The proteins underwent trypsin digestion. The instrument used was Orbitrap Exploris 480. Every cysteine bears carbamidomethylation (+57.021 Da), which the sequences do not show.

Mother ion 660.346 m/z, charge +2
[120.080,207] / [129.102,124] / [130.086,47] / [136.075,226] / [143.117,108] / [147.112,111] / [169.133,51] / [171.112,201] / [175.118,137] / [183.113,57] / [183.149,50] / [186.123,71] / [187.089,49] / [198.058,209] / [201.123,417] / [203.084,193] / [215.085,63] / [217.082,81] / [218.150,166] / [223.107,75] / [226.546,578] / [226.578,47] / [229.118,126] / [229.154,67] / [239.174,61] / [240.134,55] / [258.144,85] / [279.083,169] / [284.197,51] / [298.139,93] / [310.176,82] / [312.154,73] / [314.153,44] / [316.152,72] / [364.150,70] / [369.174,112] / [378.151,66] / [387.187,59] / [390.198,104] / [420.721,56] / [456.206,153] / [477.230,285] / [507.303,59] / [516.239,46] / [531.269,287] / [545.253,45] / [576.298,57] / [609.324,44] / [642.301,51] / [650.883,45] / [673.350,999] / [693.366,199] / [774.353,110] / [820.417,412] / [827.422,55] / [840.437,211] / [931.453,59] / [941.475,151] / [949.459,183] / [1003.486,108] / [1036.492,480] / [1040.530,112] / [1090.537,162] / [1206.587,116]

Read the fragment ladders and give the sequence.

The precursor's neutral mass is 1318.677 Da, given m/z 660.346 and charge 2+.

Reading the y ions from the C-terminus, with water plus a proton (19.018) as the start:
y1 147.112: +128.094 = K
y2 218.150: +71.038 = A
y4 390.198: +172.048 = a gap (could be D + G, in either order)
y5 477.230: +87.032 = S
y6 576.298: +99.068 = V
y7 673.350: +97.052 = P
y8 820.417: +147.067 = F
y9 949.459: +129.042 = E
y10 1036.492: +87.033 = S
y12 1206.587: +170.095 = a gap (could be A + V, or G + L/I, in either order)
Taking the last y ion from MH+ leaves 113.10 = L/I

Here is the b series, read from the N-terminus and starting from a proton (1.007):
b2 171.112: +170.105 = a gap (could be A + V, or G + L/I, in either order)
b3 284.197: +113.085 = L/I

The complement of y 1206.587 lies 57.01 from b 171.112: G

Putting the steps together: LGLSEFPVS[172.048 Da]AK. This is not a full sequence. L is written for L/I.

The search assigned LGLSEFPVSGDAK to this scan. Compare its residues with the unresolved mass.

172.048 Da is GD, whose residues add up to 172.048.
The peptide's calculated mass is 1318.677 Da.

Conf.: 0.99
Explained peaks: 673.350 (y7) | 1036.492 (y10) | 201.123 (y2-17) | 820.417 (y8) | 477.230 (y5) | 120.080 (Imm-F) | 171.112 (b2) | 949.459 (y9) | 218.150 (y2) | 456.206 (int PVSGD) | 129.102 (y1-18) | 1206.587 (y12) | 147.112 (y1) | 143.117 (a2) | 390.198 (y4) | 258.144 (int GLS) | 217.082 (int SE) | 316.152 (y3-17) | 364.150 (int SEF) | 931.453 (y9-18) | 387.187 (int GLSE) | 576.298 (y6) | 240.134 (int GLS-18) | 284.197 (b3) | 130.086 (y1-17)